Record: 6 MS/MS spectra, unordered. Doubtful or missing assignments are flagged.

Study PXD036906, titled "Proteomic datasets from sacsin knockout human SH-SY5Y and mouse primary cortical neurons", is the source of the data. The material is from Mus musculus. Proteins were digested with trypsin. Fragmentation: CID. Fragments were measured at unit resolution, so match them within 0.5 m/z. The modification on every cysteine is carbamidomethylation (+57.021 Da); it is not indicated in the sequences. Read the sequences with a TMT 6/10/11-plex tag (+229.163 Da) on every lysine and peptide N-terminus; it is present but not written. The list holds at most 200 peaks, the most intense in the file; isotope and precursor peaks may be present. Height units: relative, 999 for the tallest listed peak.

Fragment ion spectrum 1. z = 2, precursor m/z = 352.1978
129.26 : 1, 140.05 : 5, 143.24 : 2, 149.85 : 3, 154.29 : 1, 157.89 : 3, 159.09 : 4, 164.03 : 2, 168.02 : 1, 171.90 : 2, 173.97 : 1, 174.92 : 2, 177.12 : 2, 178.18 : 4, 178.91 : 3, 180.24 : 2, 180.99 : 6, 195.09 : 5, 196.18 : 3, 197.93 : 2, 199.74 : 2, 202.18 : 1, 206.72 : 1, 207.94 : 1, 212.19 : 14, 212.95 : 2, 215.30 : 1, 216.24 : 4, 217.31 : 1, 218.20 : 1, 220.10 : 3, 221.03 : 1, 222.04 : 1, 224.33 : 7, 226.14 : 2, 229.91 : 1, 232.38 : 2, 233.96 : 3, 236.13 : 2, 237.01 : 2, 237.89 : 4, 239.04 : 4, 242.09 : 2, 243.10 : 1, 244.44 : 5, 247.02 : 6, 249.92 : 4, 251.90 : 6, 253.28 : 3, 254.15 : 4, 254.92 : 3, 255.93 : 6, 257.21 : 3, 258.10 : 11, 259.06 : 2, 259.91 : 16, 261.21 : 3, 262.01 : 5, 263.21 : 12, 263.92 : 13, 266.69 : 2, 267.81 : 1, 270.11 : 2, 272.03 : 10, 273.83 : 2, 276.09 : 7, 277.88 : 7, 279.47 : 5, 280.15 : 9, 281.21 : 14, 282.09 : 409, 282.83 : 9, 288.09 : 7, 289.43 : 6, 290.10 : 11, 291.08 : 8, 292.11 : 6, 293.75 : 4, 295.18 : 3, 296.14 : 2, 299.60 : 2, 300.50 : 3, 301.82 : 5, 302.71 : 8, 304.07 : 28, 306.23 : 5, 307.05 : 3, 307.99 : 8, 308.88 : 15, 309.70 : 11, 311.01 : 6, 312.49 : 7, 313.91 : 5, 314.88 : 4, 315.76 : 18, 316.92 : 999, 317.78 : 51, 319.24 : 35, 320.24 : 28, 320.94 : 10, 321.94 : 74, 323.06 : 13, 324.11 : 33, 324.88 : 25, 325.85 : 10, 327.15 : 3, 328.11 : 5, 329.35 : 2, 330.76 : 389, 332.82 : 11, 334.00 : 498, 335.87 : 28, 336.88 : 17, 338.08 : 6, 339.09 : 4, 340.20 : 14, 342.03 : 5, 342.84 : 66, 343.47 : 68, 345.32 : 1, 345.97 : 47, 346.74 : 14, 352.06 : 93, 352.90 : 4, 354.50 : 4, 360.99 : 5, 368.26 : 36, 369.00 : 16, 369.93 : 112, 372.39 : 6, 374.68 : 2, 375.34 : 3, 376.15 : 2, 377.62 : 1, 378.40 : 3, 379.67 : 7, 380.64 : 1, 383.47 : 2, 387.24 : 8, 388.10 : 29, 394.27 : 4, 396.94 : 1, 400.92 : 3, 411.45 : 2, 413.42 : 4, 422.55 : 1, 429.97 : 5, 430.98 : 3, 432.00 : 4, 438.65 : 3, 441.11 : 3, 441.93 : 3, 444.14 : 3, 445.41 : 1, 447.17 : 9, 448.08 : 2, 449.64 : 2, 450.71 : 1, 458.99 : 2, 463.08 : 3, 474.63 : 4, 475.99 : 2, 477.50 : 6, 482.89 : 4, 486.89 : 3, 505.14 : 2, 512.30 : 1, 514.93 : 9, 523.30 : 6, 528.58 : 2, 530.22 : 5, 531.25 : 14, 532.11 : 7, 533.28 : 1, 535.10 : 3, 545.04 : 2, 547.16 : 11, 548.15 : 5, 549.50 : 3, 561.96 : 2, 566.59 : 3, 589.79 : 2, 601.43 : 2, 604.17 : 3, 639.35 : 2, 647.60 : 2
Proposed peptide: no peptide assigned

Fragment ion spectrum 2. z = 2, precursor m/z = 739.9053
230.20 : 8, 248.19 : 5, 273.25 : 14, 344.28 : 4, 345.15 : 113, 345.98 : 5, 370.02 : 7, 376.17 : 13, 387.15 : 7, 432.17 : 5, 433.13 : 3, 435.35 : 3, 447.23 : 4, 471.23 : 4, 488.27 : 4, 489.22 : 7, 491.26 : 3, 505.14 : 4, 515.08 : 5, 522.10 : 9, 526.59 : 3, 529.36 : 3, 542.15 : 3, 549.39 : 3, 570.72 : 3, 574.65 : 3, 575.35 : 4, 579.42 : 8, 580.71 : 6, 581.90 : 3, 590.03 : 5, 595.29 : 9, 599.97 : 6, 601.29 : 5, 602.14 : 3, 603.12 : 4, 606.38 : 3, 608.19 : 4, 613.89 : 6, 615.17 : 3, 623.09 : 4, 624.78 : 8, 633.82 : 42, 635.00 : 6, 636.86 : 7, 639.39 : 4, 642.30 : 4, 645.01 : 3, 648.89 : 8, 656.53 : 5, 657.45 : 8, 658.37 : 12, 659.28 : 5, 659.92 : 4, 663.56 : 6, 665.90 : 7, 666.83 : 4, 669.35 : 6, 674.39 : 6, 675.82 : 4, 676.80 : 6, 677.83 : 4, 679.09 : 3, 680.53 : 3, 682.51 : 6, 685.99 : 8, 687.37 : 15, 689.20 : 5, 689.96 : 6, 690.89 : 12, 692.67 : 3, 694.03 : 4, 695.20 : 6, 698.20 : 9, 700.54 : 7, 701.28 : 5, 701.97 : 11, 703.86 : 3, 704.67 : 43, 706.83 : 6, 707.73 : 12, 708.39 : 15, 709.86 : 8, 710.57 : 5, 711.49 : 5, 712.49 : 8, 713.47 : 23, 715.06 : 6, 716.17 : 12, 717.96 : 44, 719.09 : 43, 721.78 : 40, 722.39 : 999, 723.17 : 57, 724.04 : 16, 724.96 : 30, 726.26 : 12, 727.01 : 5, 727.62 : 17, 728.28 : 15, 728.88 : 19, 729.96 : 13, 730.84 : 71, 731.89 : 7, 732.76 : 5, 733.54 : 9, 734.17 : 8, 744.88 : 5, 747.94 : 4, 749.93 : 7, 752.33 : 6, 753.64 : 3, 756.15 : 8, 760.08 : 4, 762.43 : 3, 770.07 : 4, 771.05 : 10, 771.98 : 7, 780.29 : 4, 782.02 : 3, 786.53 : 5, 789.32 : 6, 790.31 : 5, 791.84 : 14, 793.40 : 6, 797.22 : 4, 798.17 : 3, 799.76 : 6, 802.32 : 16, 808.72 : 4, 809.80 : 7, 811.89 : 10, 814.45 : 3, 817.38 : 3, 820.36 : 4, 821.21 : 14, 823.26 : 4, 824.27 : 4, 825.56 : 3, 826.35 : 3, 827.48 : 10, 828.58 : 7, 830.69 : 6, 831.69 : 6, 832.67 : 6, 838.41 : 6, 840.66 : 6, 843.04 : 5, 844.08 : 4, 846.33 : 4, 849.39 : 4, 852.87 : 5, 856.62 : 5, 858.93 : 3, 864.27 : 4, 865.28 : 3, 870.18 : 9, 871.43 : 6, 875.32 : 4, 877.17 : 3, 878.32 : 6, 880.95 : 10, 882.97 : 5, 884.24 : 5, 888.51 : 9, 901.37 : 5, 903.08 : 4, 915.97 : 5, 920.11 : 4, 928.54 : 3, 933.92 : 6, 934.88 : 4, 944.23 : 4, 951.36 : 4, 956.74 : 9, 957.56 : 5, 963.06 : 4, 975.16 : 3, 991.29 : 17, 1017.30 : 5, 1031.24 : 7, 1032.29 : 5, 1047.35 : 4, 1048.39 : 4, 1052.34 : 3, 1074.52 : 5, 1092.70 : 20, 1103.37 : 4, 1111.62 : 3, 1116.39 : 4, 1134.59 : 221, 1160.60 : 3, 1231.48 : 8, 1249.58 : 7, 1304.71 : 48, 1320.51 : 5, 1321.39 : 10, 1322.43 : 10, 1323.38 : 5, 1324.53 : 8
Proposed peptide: no peptide assigned

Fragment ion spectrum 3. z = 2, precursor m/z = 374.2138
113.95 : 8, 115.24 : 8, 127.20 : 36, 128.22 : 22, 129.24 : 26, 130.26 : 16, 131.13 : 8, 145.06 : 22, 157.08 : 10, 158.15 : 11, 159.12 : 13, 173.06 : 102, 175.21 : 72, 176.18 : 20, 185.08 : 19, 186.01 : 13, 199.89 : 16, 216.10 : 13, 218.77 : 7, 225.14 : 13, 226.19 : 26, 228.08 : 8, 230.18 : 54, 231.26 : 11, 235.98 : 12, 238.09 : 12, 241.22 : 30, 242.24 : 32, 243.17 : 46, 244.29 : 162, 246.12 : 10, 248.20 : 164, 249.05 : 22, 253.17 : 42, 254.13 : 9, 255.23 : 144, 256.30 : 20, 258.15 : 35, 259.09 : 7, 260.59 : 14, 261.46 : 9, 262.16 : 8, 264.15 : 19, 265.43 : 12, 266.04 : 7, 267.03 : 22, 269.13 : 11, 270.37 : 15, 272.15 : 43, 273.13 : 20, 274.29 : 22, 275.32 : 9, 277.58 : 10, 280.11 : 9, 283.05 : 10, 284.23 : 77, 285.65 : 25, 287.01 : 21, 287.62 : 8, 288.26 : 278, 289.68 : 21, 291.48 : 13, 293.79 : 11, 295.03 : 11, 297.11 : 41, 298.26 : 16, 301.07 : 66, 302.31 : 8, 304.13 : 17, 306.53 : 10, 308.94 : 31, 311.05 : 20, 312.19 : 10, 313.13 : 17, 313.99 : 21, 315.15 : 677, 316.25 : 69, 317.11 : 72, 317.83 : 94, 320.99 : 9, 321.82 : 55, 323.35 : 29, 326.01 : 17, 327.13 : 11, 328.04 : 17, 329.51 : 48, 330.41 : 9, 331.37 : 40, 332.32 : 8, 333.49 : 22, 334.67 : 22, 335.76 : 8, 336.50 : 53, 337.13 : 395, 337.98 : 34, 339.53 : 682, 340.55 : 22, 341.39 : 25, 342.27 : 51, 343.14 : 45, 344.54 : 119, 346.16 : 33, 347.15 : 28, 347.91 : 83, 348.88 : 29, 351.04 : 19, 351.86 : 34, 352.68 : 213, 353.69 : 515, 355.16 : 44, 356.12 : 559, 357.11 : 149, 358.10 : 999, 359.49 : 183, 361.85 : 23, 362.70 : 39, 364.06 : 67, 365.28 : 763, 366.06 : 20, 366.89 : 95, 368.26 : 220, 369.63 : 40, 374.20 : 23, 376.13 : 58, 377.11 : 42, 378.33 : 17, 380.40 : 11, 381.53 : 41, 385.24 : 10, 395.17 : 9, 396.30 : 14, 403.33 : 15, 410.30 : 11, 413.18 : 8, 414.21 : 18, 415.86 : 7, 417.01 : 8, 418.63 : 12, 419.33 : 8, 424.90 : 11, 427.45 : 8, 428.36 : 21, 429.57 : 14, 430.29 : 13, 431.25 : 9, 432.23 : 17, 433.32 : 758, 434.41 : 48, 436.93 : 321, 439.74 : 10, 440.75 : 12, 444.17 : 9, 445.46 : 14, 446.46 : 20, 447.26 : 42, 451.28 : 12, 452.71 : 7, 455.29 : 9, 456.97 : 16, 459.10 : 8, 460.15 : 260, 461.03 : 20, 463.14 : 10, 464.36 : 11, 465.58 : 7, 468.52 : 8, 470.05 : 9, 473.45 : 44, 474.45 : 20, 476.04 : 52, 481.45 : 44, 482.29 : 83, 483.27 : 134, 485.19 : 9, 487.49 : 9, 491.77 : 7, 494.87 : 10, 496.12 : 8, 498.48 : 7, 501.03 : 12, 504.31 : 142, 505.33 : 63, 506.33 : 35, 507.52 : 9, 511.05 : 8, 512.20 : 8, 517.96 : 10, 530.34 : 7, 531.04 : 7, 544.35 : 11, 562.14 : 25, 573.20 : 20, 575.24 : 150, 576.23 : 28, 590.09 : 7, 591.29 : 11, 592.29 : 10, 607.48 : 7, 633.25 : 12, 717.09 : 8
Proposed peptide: unknown

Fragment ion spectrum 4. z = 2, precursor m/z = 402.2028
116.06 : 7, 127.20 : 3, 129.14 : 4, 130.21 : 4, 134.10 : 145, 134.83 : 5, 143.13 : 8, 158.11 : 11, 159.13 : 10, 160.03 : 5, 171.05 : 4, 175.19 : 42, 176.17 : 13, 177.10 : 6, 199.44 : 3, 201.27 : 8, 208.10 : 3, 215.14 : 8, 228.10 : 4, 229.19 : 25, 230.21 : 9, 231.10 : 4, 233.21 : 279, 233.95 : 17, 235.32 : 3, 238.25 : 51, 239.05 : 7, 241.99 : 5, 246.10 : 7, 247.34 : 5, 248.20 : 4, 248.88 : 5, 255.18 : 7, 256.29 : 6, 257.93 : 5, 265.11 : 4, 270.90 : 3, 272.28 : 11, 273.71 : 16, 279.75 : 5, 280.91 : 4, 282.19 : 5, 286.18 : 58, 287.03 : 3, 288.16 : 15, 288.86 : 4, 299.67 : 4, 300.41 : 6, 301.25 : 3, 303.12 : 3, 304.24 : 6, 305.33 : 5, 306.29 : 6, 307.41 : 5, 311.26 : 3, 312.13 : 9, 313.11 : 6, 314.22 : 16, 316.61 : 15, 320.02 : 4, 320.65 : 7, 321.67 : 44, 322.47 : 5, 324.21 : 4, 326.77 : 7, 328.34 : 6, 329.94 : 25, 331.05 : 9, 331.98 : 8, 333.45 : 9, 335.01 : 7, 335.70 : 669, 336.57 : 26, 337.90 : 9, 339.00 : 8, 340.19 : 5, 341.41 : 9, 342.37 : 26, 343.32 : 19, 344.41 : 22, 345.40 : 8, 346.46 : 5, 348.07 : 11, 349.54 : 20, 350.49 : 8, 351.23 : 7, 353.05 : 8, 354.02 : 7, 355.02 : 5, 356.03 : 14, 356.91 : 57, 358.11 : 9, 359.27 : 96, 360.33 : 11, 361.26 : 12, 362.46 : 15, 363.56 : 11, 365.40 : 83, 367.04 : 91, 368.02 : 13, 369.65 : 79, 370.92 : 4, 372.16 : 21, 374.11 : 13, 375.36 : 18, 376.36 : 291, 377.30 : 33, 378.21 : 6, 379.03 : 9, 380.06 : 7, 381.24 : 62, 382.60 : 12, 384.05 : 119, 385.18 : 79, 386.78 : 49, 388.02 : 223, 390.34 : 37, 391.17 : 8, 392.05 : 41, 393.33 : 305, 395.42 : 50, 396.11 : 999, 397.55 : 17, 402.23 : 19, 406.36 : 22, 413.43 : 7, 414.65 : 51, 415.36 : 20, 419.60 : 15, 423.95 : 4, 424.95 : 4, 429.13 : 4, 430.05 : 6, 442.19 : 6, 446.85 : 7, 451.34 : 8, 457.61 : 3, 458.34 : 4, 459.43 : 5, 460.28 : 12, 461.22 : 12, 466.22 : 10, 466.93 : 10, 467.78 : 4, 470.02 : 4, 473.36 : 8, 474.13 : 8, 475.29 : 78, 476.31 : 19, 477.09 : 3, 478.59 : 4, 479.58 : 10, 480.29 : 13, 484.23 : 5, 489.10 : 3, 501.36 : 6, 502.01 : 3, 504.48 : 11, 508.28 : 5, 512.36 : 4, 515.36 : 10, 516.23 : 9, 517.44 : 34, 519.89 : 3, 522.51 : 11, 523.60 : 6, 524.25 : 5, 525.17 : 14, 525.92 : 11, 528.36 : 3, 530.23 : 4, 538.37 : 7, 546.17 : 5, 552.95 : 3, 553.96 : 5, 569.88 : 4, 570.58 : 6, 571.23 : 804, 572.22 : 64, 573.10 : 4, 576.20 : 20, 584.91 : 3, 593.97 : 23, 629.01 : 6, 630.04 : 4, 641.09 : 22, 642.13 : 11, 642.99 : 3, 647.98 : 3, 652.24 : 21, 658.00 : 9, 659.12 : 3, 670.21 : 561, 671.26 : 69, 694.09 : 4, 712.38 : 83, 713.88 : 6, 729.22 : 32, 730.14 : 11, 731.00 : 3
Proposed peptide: unknown

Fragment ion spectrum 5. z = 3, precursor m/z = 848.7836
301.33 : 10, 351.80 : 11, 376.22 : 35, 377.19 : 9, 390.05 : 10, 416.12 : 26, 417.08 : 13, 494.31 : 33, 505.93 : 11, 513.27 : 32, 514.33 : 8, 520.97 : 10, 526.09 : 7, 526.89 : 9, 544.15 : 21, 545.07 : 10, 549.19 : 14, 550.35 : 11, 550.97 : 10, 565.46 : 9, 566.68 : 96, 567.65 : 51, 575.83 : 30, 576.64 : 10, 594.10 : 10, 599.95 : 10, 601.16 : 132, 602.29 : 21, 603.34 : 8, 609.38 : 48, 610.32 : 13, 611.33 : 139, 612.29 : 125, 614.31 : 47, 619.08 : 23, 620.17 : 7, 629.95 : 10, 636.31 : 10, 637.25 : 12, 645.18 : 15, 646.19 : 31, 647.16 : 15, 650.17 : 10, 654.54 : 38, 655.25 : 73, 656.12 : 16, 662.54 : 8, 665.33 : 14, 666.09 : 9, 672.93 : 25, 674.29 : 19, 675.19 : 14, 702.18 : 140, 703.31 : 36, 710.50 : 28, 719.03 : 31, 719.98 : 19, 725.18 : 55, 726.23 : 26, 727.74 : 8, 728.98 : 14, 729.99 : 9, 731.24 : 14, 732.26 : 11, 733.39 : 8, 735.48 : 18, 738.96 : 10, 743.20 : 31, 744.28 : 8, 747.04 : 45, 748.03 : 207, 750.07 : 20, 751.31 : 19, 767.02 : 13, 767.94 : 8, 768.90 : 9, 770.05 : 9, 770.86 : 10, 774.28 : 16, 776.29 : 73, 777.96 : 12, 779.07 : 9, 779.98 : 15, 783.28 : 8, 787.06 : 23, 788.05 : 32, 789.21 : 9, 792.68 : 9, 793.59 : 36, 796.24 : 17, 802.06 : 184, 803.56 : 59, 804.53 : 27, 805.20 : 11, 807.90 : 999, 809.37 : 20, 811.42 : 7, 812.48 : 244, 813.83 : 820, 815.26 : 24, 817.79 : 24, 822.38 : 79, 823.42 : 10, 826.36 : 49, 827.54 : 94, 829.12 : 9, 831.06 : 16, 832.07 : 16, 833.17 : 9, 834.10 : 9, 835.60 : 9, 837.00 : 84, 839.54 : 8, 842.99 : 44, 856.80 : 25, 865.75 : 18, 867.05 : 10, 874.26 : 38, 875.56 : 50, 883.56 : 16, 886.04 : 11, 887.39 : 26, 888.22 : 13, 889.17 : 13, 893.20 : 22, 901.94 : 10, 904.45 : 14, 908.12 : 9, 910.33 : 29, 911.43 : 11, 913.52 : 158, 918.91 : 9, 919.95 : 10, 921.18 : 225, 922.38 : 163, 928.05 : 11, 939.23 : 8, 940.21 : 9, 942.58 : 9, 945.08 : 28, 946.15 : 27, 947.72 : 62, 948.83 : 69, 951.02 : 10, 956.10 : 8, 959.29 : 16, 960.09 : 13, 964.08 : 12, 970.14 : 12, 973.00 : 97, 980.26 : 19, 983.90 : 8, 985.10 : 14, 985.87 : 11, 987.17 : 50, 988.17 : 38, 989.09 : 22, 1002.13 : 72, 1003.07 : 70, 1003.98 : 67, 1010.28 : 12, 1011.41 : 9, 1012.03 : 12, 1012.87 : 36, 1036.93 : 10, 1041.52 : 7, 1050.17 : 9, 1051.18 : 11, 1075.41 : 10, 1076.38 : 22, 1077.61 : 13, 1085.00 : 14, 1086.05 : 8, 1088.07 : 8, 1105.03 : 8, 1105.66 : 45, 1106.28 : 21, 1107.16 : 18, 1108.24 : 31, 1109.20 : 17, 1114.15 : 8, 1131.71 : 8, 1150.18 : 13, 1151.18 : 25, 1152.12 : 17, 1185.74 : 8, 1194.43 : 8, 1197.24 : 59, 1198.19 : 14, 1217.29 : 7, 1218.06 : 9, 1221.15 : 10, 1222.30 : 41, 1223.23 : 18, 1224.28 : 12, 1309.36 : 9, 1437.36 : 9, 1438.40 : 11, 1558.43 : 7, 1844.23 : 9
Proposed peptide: YNSMPVPGPNGTILMETHK
Conf.: 90%
Peak assignments:
  376.22 y1
  377.19 y1 isotope
  494.31 y6²⁺
  513.27 y2
  514.33 y2 isotope
  614.31 y3
  812.48 y13²⁺
  822.38 b5
  823.42 b5 isotope
  921.18 b6
  922.38 b6 isotope

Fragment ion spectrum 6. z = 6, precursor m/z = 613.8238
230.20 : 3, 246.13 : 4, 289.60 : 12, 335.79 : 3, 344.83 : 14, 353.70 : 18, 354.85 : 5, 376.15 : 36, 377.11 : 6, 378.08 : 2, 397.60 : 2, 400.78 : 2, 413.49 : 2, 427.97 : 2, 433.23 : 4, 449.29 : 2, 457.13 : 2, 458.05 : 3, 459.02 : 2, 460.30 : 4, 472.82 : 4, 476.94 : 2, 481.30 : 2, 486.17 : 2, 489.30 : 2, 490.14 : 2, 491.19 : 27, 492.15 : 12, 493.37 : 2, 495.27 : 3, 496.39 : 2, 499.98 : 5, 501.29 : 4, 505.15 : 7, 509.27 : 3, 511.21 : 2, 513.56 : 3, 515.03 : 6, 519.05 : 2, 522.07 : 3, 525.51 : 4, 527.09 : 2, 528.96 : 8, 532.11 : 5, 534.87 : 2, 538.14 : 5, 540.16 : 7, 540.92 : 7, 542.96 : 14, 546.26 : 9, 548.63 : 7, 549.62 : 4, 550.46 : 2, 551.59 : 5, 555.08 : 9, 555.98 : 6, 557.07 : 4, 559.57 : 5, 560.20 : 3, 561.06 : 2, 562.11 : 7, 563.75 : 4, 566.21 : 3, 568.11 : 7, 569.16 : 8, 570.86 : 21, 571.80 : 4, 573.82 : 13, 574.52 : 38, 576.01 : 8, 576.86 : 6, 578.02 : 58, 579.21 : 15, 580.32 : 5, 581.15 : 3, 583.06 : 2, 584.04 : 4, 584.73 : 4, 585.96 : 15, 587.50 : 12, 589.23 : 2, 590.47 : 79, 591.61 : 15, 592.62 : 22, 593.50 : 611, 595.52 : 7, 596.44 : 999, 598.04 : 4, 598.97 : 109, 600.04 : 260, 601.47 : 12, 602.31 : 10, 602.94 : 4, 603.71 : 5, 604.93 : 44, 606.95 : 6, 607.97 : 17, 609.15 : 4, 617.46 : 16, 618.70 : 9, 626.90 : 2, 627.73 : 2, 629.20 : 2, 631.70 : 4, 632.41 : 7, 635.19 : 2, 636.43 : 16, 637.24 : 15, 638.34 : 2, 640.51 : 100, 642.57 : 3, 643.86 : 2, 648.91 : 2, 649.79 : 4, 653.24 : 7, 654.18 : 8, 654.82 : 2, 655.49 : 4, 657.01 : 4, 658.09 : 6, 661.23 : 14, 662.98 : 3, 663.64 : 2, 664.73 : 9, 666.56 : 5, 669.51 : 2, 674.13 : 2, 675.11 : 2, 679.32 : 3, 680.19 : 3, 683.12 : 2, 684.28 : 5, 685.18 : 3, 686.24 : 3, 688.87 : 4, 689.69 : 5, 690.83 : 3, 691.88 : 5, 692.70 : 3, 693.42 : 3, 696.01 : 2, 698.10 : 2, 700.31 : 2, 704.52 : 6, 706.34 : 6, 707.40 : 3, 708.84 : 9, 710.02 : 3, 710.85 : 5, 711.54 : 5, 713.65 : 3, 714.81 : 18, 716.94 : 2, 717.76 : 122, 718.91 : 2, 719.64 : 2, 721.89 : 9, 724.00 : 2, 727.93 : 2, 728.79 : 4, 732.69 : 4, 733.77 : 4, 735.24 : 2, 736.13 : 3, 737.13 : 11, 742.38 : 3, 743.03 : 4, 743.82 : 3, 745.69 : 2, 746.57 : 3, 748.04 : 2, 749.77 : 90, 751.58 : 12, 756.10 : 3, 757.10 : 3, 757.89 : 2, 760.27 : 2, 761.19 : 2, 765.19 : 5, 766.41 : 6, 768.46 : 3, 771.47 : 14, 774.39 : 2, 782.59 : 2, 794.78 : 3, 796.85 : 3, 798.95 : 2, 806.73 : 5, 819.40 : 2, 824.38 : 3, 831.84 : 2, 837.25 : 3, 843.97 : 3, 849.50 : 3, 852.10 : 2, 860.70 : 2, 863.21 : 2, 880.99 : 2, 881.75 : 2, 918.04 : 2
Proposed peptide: unidentified